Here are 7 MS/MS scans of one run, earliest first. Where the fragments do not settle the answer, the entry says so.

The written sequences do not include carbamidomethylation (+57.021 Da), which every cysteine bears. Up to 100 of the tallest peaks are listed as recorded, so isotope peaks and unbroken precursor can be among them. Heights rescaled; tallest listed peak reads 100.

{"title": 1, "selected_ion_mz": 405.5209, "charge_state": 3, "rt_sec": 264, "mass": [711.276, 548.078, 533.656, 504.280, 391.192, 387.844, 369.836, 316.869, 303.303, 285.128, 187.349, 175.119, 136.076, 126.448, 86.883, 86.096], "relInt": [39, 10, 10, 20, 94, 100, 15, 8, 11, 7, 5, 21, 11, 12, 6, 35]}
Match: YRDM(+15.99)EISER [75%] / something unlisted [25%]
Neutral mass: 1213.541 Da
Identified fragments: 175.119 is y1; 391.192 is y3; 504.280 is y4; 711.276 is b5; 86.096 is immonium L/I; 136.076 is immonium Y

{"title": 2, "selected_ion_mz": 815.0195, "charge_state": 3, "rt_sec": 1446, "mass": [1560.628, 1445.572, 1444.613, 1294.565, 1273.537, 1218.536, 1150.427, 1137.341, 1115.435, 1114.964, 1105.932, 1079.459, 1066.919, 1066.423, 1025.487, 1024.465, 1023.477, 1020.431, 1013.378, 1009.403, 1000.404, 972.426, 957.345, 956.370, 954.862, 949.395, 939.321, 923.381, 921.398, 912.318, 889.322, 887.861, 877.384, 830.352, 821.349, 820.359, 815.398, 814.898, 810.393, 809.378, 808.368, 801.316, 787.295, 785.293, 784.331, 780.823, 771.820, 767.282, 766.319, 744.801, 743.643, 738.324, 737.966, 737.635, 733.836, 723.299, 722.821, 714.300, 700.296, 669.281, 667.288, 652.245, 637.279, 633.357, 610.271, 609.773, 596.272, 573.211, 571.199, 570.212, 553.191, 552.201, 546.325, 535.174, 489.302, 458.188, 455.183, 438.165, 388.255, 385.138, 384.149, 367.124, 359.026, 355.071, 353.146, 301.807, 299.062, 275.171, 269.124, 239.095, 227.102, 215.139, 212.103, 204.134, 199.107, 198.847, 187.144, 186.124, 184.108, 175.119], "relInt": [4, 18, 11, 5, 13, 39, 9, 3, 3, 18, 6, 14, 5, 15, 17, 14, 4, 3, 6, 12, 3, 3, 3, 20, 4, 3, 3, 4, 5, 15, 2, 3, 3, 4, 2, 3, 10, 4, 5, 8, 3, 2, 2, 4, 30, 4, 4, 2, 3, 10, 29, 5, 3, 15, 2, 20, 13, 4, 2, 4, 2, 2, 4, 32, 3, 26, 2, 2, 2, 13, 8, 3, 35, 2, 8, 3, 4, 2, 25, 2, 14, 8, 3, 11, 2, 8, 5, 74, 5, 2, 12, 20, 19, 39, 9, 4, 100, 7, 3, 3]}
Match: unknown
Neutral mass: 2442.037 Da

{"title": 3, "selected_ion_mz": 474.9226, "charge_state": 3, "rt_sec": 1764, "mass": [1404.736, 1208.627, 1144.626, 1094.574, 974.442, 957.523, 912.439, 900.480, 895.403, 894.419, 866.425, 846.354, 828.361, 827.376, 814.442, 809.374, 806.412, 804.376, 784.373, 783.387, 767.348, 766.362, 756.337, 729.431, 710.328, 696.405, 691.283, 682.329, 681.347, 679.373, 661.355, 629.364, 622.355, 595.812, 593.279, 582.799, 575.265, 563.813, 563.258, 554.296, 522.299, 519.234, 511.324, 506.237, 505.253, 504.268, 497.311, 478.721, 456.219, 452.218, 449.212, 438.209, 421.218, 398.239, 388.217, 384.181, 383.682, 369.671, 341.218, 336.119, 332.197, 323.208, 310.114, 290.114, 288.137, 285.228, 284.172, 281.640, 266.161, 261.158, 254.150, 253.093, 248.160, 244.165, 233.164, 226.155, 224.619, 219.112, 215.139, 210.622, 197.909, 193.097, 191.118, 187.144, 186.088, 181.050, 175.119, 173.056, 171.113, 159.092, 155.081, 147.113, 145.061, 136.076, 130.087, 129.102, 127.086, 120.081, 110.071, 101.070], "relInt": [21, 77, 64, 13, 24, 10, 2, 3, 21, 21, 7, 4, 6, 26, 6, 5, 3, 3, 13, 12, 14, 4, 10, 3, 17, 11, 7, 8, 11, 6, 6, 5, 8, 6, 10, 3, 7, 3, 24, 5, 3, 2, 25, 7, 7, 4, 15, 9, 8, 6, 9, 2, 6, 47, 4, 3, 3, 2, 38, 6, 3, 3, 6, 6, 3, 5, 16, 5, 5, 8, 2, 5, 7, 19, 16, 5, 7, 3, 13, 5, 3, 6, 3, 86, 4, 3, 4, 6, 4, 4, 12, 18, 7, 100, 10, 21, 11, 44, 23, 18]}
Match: QSIHGGFGQLGPPK [99%]
Elemental formula: C64H99N19O18
Mass error: +3.1 ppm
Backbone bonds with an ion: 9 of 13
Taxon: Sordaria macrospora
Neutral mass: 1421.746 Da
Identified fragments: 147.113 is y1; 244.165 is y2; 341.218 is y3; 171.113 is y3 2+; 398.239 is y4; 511.324 is y5; 696.405 is y7; 957.523 is y10; 1094.574 is y11; 784.373 is b8; 912.439 is b9; 129.102 is y1-H2O; 130.087 is y1-NH3; 226.155 is y2-H2O; 323.208 is y3-H2O; 622.355 is y6-NH3; 679.373 is y7-NH3; 449.212 is b4-NH3; 224.619 is b4-H2O 2+; 505.253 is b5-H2O; 506.237 is b5-NH3; 563.258 is b6-NH3; 281.640 is b6-H2O 2+; 710.328 is b7-NH3; 766.362 is b8-H2O; 767.348 is b8-NH3; 383.682 is b8-H2O 2+; 384.181 is b8-NH3 2+; 894.419 is b9-H2O; 895.403 is b9-NH3; 101.070 is a1; 110.071 is immonium H; 120.081 is immonium F
Likely co-fragmented peptide: DGYLFAYHGDHK [z=3] - 173.056 is b2; 284.172 is y2; 336.119 is b3; 456.219 is y4; 593.279 is y5; 756.337 is y6; 827.376 is y7; 974.442 is y8

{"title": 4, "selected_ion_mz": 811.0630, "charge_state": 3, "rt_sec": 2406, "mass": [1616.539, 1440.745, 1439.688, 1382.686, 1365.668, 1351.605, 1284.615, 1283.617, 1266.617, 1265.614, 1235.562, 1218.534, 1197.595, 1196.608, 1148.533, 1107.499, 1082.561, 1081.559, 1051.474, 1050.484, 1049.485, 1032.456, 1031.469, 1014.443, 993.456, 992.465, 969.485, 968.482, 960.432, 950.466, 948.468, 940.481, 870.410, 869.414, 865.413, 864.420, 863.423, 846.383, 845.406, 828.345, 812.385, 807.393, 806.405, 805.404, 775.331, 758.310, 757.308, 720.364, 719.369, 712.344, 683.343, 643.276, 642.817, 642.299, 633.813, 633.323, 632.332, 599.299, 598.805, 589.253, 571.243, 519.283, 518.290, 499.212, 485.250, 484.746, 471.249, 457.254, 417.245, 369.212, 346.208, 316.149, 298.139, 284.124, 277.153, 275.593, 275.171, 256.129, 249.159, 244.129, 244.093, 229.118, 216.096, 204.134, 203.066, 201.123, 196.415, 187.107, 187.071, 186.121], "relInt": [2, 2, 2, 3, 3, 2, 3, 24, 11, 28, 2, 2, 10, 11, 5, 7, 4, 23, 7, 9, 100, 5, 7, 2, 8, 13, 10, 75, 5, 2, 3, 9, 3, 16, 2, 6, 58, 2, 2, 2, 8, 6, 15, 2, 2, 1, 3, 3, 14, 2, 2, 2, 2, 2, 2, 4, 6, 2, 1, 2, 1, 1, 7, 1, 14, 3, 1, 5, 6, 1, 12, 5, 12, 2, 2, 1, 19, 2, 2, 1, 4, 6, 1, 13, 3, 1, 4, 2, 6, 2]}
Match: no reliable match
Neutral mass: 2430.167 Da
Part of the spectrum fits: YLAHPTEGVLNSVGEGSSNTAAAGK [z=3] - 204.134 is y2; 275.171 is y3; 277.153 is b2; 346.208 is y4; 417.245 is y5; 485.250 is b4; 518.290 is y6; 632.332 is y7; 719.369 is y8; 806.405 is y9; 863.423 is y10; 869.414 is b8; 968.482 is b9; 992.465 is y11; 1049.485 is y12

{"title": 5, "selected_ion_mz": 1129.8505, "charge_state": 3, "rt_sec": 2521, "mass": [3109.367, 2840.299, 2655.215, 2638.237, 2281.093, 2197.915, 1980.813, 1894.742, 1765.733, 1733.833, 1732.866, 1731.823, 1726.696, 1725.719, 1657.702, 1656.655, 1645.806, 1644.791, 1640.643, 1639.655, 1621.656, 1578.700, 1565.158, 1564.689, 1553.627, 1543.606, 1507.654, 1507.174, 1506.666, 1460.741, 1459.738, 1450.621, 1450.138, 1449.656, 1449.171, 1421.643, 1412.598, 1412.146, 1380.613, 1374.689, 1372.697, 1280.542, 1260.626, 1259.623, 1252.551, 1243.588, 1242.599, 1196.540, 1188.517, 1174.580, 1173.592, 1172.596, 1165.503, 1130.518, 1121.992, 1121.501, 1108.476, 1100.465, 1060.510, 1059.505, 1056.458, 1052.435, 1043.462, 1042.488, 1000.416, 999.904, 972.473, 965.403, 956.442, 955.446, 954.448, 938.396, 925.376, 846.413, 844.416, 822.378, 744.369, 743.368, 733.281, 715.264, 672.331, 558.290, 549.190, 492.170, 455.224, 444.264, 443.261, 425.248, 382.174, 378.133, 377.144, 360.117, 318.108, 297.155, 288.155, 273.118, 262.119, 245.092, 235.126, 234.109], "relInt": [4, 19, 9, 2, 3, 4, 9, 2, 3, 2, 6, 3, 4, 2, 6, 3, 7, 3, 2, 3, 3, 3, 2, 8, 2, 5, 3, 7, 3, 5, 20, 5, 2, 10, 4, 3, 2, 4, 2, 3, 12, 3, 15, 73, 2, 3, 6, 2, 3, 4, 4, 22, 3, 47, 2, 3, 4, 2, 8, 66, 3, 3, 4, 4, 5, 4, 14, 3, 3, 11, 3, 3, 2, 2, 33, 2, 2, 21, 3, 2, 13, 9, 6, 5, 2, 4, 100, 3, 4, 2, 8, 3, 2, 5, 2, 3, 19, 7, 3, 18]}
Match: unidentified
Neutral mass: 3386.530 Da

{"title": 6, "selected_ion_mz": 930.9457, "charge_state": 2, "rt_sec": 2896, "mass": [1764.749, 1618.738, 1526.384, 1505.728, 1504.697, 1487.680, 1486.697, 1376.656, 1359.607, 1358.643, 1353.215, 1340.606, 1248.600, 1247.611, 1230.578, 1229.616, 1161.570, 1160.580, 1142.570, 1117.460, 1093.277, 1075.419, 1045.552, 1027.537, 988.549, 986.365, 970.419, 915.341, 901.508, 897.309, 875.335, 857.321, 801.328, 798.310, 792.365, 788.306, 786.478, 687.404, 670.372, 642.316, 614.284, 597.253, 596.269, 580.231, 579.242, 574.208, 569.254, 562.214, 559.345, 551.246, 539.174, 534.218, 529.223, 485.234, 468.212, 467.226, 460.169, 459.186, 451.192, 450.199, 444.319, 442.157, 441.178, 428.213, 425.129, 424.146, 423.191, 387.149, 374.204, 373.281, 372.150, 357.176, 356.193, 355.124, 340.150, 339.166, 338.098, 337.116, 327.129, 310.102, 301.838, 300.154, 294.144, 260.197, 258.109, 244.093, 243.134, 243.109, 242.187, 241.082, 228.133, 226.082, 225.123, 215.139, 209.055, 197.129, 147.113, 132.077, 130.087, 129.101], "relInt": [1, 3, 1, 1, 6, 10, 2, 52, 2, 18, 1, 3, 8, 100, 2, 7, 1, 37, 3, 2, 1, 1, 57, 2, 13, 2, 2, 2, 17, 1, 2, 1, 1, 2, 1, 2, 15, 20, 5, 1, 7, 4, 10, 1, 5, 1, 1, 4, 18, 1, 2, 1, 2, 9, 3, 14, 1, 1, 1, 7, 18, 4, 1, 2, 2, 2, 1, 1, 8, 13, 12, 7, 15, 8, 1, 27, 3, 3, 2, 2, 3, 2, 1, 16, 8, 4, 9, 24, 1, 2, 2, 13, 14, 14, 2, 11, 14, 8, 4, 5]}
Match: not identified
Neutral mass: 1859.877 Da

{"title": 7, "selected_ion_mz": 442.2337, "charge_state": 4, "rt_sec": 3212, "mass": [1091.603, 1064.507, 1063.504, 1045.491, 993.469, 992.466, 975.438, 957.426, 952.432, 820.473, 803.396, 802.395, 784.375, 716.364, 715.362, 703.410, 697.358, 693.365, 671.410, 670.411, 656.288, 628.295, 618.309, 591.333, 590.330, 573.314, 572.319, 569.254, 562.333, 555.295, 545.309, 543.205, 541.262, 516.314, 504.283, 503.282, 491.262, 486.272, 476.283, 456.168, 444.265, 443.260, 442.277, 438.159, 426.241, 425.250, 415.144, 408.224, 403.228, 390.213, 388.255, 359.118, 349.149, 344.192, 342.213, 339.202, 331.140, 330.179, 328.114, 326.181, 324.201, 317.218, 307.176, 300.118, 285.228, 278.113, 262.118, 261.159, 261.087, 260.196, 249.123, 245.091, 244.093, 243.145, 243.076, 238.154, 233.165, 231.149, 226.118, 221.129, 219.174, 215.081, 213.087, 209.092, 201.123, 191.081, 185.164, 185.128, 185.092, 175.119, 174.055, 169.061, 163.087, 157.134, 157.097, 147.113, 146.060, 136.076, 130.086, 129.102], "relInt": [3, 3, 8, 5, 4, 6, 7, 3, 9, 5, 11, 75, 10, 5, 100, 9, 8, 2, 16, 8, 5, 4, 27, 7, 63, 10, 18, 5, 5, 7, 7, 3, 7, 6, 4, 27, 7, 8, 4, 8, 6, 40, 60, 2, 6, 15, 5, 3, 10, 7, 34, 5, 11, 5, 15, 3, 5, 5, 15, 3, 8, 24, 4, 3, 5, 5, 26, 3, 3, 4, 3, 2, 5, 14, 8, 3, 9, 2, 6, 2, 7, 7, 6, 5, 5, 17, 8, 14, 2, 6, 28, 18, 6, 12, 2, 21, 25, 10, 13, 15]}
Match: unassigned
Neutral mass: 1764.906 Da

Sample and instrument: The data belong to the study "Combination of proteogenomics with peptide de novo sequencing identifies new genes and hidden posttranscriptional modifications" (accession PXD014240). Species of origin: Sordaria macrospora. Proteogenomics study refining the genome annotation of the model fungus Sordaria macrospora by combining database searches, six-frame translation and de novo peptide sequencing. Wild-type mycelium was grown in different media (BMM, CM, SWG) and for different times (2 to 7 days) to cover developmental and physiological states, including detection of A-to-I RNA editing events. Sample conditions: strain: R19027 (wild type); genotype: wild type; genome: PRJNA391581; material: mycelium; time: 7 days; medium: BMM liquid medium; method: trypsin digestion, pH 8. Digestion was done with trypsin.